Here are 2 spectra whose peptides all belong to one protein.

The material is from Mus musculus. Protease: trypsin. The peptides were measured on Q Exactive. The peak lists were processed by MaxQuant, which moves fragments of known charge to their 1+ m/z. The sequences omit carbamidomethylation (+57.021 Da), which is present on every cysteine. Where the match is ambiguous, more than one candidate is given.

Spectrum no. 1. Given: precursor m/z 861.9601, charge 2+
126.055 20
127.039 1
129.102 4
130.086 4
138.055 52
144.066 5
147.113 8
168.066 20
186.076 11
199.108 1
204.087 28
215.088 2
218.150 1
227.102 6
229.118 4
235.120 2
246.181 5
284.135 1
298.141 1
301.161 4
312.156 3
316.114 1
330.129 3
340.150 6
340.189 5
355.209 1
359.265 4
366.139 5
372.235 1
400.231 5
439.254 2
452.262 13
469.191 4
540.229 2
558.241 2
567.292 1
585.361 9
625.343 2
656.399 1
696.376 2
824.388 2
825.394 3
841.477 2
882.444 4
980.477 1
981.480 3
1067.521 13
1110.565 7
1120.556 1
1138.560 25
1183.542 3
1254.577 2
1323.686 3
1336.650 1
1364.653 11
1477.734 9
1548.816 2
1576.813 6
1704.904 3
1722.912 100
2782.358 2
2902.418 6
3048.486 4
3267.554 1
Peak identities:
147.113,y(1)
246.181,y(2)
359.265,y(3)
585.361,y(5)
656.399,y(6)
841.477,y(8)
1323.686,y(14)
301.161,b(3)
400.231,b(4)
625.343,b(7)
696.376,b(8)
882.444,b(10)
1067.521,b(12)
1138.560,b(13)
1364.653,b(15)
1477.734,b(16)
1576.813,b(17)
129.102,y(1)-18
130.086,y(1)-17
284.135,b(3)-17
1120.556,b(13)-18
372.235,a(4)
1110.565,a(13)
1548.816,a(17)
1722.912,parent
298.141,internal-APE
340.189,internal-PEL
439.254,internal-PELV
Best candidate: SGRVPGAAGEGQAPELVK
Confidence in the match: high, 99%

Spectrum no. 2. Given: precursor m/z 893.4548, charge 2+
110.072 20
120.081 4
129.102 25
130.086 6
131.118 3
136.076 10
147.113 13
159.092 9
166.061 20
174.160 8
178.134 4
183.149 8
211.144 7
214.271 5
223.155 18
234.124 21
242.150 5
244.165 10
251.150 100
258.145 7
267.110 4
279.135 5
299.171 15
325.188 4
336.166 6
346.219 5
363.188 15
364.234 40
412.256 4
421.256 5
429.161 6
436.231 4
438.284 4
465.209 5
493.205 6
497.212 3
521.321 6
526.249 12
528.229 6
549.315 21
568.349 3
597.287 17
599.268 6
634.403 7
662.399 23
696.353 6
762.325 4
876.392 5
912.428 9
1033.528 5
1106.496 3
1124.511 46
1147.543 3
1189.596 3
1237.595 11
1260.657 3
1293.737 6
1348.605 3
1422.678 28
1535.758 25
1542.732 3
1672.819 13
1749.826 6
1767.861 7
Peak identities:
147.113,y(1)
363.188,y(3)
526.249,y(4)
597.287,y(5)
696.353,y(6)
912.428,y(8)
1124.511,y(10)
1237.595,y(11)
1422.678,y(13)
1535.758,y(14)
1672.819,y(15)
251.150,b(2)
364.234,b(3)
421.256,b(4)
549.315,b(5)
662.399,b(6)
1260.657,b(12)
129.102,y(1)-18
130.086,y(1)-17
258.145,y(2)-18
1106.496,y(10)-18
223.155,a(2)
521.321,a(5)
634.403,a(6)
183.149,internal-LP-28
211.144,internal-LP
242.150,internal-QL
299.171,internal-LGQ
412.256,internal-LGQL
429.161,internal-PDSE
436.231,internal-HLGQ
528.229,internal-PDSEV
599.268,internal-PDSEVA
110.072,Imm-H
136.076,Imm-Y
Best candidate: LHLGQLPDSEVAYSEK
Confidence in the match: high, 99%

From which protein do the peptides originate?
Glycerol-3-phosphate acyltransferase 2, mitochondrial (Gpat2, Q14DK4).

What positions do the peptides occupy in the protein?
SGRVPGAAGEGQAPELVK (125-142), LHLGQLPDSEVAYSEK (714-729).

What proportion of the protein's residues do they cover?
Sequence coverage is 4% (34 of 801 residues).